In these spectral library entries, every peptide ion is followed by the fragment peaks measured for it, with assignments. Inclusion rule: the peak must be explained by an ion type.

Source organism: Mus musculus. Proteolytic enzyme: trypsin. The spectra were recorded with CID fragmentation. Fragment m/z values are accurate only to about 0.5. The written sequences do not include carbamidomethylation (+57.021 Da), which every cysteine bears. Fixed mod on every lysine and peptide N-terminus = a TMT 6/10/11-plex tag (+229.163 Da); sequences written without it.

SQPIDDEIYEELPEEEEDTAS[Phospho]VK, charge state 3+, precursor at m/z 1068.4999
m/z 376.2: 48 [y1]
m/z 377.2: 10 [y1 isotope]
m/z 475.1: 15 [y2]
m/z 544.2: 12 [y3-H3PO4]
m/z 642.1: 12 [y3]
m/z 655.2: 11 [b4]
m/z 723.0: 38 [y11-H3PO4^2+]
m/z 771.7: 32 [y11^2+]
m/z 774.8: 29 [b11^2+]
m/z 828.2: 15 [y12^2+]
m/z 831.5: 23 [b12^2+ or y6-H3PO4]
m/z 1127.4: 40 [b8]
m/z 1246.0: 13 [b19^2+]
m/z 1272.8: 50 [b20-H2O^2+]
m/z 1273.4: 33 [b9-NH3]
m/z 1290.5: 19 [b9]
m/z 1316.5: 12 [y9]
m/z 1365.9: 100 [b22-H3PO4^2+]
m/z 1415.0: 12 [b22^2+]
m/z 1419.6: 19 [b10]
m/z 1420.6: 9 [b10 isotope]
m/z 1444.5: 19 [y22^2+ or y11-H3PO4]
m/z 1445.6: 19 [y10]
m/z 1542.6: 42 [y11]
m/z 1543.5: 26 [y11 isotope]
m/z 1548.5: 24 [b11]
m/z 1661.6: 73 [b12]
Posterior probability: 0.95

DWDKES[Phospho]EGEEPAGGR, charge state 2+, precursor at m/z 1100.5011
m/z 345.3: 7 [b1]
m/z 457.1: 30 [y5]
m/z 568.2: 8 [y6-H2O]
m/z 586.2: 18 [y6]
m/z 646.2: 57 [b3]
m/z 647.1: 8 [b3 isotope]
m/z 728.9: 46 [y12-H3PO4^2+]
m/z 872.3: 9 [b10^2+ or b11-H3PO4^2+]
m/z 879.4: 100 [y14-H3PO4^2+]
m/z 928.2: 19 [y14^2+]
m/z 1068.2: 16 [y10]
m/z 1132.5: 30 [b5]
m/z 1201.5: 6 [b6-H3PO4]
m/z 1330.4: 17 [b7-H3PO4]
m/z 1331.3: 7 [b7-H3PO4 isotope]
m/z 1456.6: 39 [y12-H3PO4]
m/z 1457.6: 17 [y12-H3PO4 isotope]
m/z 1516.6: 18 [b9-H3PO4]
m/z 1554.6: 22 [y12]
m/z 1614.6: 6 [b9]
m/z 1645.7: 25 [b10-H3PO4]
m/z 1646.6: 7 [b10-H3PO4 isotope]
m/z 1743.6: 8 [b10]
m/z 1757.8: 11 [y14-H3PO4]
m/z 1855.6: 9 [y14]
Posterior probability: 0.99